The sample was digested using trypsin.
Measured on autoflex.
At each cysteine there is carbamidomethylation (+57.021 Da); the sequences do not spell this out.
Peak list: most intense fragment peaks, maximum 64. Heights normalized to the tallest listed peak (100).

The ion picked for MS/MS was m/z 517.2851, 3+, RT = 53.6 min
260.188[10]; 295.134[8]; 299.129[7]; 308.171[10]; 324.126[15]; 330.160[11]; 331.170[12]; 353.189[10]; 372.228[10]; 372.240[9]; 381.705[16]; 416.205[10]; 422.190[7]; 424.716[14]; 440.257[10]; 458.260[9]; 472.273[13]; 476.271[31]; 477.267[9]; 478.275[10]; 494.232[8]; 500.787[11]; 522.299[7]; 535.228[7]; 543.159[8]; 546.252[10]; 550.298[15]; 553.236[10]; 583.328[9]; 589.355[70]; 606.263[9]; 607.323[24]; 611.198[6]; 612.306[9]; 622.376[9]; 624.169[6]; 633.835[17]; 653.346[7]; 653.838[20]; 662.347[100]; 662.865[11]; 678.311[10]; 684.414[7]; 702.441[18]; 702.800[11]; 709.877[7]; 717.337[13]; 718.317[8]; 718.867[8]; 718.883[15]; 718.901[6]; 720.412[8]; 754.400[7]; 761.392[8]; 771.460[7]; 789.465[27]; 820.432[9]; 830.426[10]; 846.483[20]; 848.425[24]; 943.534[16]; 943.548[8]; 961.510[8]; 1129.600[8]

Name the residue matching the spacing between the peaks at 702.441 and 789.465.
The gap amounts to 87.024; the matching residue is serine (S) at residue mass 87.032.

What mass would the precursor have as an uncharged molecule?
With 1.00728 as the proton mass, (m/z − 1.00728) × 3 = 1548.833 Da.

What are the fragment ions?
y4: 476.271
y5: 589.355
y6: 702.441
y7: 789.465
y8: 846.483
y9: 943.548
y9++: 472.273
y10++: 500.787
y11: 1129.600
y12++: 633.835
y13++: 662.347
y14++: 718.883
b5: 550.298
b6: 607.323
b8: 761.392
b9: 848.425
b9++: 424.716
b10: 961.510
y4-H2O: 458.260
y7-H2O: 771.460
y13-H2O++: 653.346
y13-NH3++: 653.838
y14-H2O++: 709.877
b9-H2O: 830.426
a5: 522.299
a9: 820.432
int. IGH: 308.171

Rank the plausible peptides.
1. LIGHEGPGSLLSELK, 0.99

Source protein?
Insulin-degrading enzyme (IDE, P14735), residues 337 to 351.

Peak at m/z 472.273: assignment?
Identity of m/z 472.273: y9++ - the last 9 residues (PGSLLSELK), charge 2+.

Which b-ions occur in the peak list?
b5, b6, b8, b9 and b10.